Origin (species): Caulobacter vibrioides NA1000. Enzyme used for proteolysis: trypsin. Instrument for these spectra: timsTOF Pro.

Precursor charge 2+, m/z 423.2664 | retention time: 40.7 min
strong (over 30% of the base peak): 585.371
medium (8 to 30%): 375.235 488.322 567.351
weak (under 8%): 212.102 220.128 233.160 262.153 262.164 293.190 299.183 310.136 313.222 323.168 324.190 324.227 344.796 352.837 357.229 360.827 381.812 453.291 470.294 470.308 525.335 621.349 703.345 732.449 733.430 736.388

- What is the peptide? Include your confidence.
  LFPILSR - very strong

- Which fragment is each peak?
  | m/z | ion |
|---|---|
| 262.153 | y2 |
| 293.190 | y5²⁺ |
| 324.227 | int(PIL) |
| 357.229 | y3-H2O |
| 375.235 | y3 |
| 453.291 | b4-H2O |
| 470.308 | y4-H2O |
| 488.322 | y4 |
| 567.351 | y5-H2O |
| 585.371 | y5 |
| 732.449 | y6 |